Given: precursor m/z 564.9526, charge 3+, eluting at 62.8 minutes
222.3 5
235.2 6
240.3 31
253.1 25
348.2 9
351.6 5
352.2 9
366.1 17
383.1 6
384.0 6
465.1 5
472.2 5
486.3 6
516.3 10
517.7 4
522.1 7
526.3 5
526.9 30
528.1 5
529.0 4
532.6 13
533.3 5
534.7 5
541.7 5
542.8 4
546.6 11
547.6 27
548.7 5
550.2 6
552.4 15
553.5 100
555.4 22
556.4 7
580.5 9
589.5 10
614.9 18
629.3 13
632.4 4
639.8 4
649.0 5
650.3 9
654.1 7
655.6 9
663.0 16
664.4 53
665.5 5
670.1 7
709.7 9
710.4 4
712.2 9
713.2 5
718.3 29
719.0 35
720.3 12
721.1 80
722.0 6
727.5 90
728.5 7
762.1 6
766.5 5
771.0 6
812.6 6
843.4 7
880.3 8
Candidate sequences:
1) DHLVNAYNHLFESK(+6) (99%)
Calculated mass: 1691.8363 Da | Mass error: -0.2 ppm | Cleavages seen: 11 of 13 | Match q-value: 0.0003 | Protein's organism: Mus musculus | Order not shown by the fragments: N5-A6, Y7-N8
Peaks accounted for:
y2 240.3
b2 253.1
b3-H2O 348.2
y3-NH3 352.2
b3 366.1
y4 516.3
y13+++ 526.9
b9++ 532.6
b10-H2O++ 580.5
b10++ 589.5
y10++ 614.9
y5 629.3
b6-H2O 632.4
b6 650.3
y11-H2O++ 655.6
b11++ 663.0
y11++ 664.4
y12++ 721.1
b12++ 727.5
y6 766.5
b13++ 771.0

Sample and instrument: Sample species: Mus musculus. Sample conditions: strain: TtT/GF; material: cultured cells; silac mix: vehicle (light) and SB431542 TGFβ receptor I inhibitor (heavy); fraction: fraction 12. Digested with trypsin. Instrument | LTQ Orbitrap. The fragment scans are low resolution (about ±0.5 m/z).